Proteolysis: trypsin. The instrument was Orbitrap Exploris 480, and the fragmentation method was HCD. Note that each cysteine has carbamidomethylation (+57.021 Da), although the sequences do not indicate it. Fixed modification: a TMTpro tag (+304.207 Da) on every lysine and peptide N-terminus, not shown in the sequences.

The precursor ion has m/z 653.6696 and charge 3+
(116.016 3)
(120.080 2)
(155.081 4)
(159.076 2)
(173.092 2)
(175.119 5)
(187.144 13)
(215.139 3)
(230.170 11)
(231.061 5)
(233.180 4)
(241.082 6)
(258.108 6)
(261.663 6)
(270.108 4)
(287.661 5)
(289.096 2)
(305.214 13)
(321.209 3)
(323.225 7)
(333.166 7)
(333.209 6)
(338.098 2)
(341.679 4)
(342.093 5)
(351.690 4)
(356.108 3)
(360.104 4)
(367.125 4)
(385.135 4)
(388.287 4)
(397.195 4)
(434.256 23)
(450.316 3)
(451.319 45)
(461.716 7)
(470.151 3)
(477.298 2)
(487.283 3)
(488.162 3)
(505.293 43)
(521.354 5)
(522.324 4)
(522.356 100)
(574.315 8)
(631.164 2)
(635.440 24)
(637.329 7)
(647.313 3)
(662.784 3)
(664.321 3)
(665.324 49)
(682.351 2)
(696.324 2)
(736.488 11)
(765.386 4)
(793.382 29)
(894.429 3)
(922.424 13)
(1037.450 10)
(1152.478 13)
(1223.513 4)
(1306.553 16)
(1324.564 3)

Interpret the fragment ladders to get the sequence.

From precursor m/z 653.6696 and charge 3+, the neutral mass comes to 1957.987 Da.

y ladder from the C-terminus, baseline water + proton = 19.018:
y1 451.319: +432.301 = K(+304.21)
y2 522.356: +71.037 = A
y3 635.440: +113.084 = L/I
y4 736.488: +101.048 = T
From: last y ion; to: whole peptide (MH+); difference: 1222.51 = a stretch of undetermined residues

b series, read from the N-terminus, beginning at a proton (1.007):
b1 434.256: +433.249 = E with the terminal +304.21
b2 505.293: +71.037 = A
b3 665.324: +160.031 = C(+57.02)
b4 793.382: +128.058 = Q
b5 922.424: +129.042 = E
b6 1037.450: +115.026 = D
b7 1152.478: +115.028 = D
b8 1223.513: +71.035 = A
b9 1324.564: +101.051 = T
Going from the last b ion to the whole peptide (MH+ minus water): 616.42 = a stretch of undetermined residues

The peptide EACQEDDATIAK is the match, with a theoretical mass of 1957.991 Da. These steps cannot tell L from I.

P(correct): 99%
Identified fragments: 522.356 -> y2, 665.324 -> b3, 451.319 -> y1, 505.293 -> b2, 793.382 -> b4, 635.440 -> y3, 434.256 -> b1, 1306.553 -> b9-H2O, 1152.478 -> b7, 305.214 -> tag ion, 187.144 -> TI-CO internal, 922.424 -> b5, 736.488 -> y4, 1037.450 -> b6, 637.329 -> a3, 258.108 -> QE internal, 342.093 -> EDD-H2O internal, 231.061 -> DD internal, 155.081 -> AT-H2O internal, 360.104 -> EDD internal, 1223.513 -> b8, 765.386 -> a4, 647.313 -> b3-H2O, 215.139 -> TI internal, 488.162 -> QEDD internal, 487.283 -> b2-H2O, 894.429 -> a5, 1324.564 -> b9, 173.092 -> AT internal, 289.096 -> CQ internal, 477.298 -> a2